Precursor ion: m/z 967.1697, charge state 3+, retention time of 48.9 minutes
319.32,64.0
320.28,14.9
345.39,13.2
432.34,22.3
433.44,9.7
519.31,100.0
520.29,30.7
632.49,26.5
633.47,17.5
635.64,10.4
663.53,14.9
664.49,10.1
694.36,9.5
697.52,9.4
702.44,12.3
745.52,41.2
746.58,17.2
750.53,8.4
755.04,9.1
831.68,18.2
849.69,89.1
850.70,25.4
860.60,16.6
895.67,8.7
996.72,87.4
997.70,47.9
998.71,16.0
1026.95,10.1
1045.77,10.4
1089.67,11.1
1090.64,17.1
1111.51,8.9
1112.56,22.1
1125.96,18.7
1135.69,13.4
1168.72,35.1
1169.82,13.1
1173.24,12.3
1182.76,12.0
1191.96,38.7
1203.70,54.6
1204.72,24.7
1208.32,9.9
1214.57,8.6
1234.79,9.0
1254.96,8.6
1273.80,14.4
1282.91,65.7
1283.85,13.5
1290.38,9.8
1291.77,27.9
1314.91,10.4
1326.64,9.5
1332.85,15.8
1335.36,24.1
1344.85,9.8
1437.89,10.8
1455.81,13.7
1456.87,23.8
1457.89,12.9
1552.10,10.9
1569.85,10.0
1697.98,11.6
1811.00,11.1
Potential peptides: {"(itraq8)-STGLSVFN(deam)GGTELQNQTDLLSLSGR": "good"}
Molecular formula: C116[13C]7H203N34[15N]O45 | Matched intensity: 49% | Cleavages seen: 15 of 24 | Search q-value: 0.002 | From protein: Isoleucine--tRNA ligase, cytoplasmic (Iars1, F1LS86) | Precursor neutral mass: 2898.487 Da
Identified fragments: y3 (319.32), y4 (432.34), y5 (519.31), y5 13C (520.29), y6 (632.49), b4 (663.53), y7 (745.52), y7 13C (746.58), b5 (750.53), b6-H2O (831.68), y8 (860.60), b7 (996.72), b7 13C (997.70), y10 (1089.67), b9 (1168.72), b9 13C (1169.82), y11 (1203.70), y11 13C (1204.72), b21++ (1234.79), y24++ (1254.96), b11 (1326.64), b12 (1455.81), b15 (1811.00)

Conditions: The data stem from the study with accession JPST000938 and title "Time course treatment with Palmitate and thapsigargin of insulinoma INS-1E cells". The material is from Rattus rattus. The digesting enzyme was trypsin. Mass spectrometer: LTQ Orbitrap Velos. Fragmentation method: CID. Expect fragment mass errors of up to 0.5 m/z.